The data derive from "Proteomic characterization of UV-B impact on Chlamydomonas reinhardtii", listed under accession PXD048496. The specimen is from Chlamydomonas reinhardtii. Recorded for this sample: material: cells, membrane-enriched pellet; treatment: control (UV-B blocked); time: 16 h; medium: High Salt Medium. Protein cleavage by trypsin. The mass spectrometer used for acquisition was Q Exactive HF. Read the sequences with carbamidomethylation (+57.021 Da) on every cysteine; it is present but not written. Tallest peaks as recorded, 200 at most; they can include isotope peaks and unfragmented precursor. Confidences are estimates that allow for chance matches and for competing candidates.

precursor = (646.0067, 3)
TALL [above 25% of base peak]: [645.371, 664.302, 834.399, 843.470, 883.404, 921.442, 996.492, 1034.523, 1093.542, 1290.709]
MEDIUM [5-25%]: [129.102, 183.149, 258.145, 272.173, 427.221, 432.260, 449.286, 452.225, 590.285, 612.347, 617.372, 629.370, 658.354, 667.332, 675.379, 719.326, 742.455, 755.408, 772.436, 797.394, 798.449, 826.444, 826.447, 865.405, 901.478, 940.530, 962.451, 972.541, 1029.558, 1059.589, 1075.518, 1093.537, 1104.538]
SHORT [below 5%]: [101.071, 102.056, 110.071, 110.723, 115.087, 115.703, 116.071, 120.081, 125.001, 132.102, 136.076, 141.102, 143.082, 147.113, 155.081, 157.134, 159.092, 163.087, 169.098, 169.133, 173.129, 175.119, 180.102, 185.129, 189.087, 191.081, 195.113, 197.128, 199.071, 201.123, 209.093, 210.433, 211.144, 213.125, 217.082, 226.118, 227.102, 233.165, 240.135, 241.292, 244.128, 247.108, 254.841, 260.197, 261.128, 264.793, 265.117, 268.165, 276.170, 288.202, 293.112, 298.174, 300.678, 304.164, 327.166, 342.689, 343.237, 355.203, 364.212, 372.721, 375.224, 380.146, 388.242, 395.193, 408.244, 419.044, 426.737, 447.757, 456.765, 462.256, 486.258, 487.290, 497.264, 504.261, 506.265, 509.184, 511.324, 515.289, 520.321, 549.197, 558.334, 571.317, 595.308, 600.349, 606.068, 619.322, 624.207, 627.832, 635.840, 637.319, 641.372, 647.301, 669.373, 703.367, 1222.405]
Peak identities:
132.102	y1 +L
260.197	y2 +K
375.224	y3 +D
504.261	y4 +E
667.332	y5 +Y
883.404	y7 +SE
996.492	y8 +L
1093.542	y9 +P
675.379	b6
772.436	b7 +P
843.470	b8 +A
940.530	b9 +P
486.258	y4-H2O
244.128	y4-NH3++
865.405	y7-H2O
169.098	b2-NH3
141.102	b3-H2O++
658.354	b6-NH3
755.408	b7-NH3
826.444	b8-NH3
462.256	b9-NH3++
173.129	LS-CO internal
183.149	PL-CO internal
189.087	SE-CO internal
199.071	SE-H2O internal
201.123	LS internal
211.144	PL internal
217.082	SE internal
265.117	EY-CO internal
293.112	EY internal
298.174	PLS internal
380.146	SEY internal
427.221	PLSE internal
590.285	PLSEY internal
595.308	PAPLSE internal
719.326	PLSEYE internal
102.056	immonium E
136.076	immonium Y
ID: KGLKPEPAPLSEYEDKL + a sodium ion in place of a proton (+21.982 Da) (site open)
Assignment confidence: probable, 90%
Source protein: Elongation factor Tu, chloroplastic (CHLRE_12g516200v5, A8JHX9); Protein positions: 829-845; Observed mass: 1934.998 Da